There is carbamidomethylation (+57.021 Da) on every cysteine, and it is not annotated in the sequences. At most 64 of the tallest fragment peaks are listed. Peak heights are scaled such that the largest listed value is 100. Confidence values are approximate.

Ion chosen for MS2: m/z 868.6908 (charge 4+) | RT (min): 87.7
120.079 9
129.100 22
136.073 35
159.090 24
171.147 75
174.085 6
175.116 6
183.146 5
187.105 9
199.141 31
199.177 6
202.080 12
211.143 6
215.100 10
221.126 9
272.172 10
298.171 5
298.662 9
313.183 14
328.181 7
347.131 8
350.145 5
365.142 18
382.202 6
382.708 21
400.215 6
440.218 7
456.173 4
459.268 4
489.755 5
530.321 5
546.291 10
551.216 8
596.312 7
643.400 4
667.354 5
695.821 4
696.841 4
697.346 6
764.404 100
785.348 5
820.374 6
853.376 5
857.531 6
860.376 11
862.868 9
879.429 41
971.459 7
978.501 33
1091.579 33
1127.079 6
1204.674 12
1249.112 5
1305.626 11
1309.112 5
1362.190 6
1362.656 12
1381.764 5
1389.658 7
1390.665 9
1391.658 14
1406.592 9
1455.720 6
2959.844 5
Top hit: VVNSYWLNEDSTYKYYEIILVDPAHNAVR
P(correct): 0.99
Competing matches: none close
Modified residues: none
Chemical formula: C160H235N39O48
Calculated monoisotopic mass: 3470.7147 Da
Explained intensity: 72%
Bond coverage: 14 of 28
Measured neutral mass: 3470.734 Da
Order not shown by the fragments: Y5-W6, N8-I18, N26-V28
Ions assigned: [(136.073, "Y immonium"), (159.090, "W immonium"), (171.147, "a2"), (174.085, "internal NS-CO"), (175.116, "y1"), (187.105, "internal VD-CO"), (199.141, "b2"), (202.080, "internal NS"), (215.100, "internal VD"), (298.662, "y5 2+"), (313.183, "b3"), (328.181, "internal LVD"), (347.131, "internal NSY-H2O"), (350.145, "internal YW"), (365.142, "internal NSY"), (382.202, "b4-H2O"), (382.708, "y7 2+"), (400.215, "b4"), (440.218, "y8 2+"), (456.173, "internal YYE"), (459.268, "y4"), (489.755, "y9 2+"), (546.291, "y10 2+"), (551.216, "internal NSYW"), (596.312, "y5"), (667.354, "y6"), (764.404, "y7"), (879.429, "y8"), (978.501, "y9"), (1091.579, "y10"), (1204.674, "y11"), (1305.626, "y22 2+"), (1362.190, "y23 2+")]

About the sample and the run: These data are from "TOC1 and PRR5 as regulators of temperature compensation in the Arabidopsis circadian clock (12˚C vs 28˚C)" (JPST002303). Source organism: Arabidopsis thaliana. Digest: trypsin. Spectra from Orbitrap Exploris 480, fragmentation method HCD.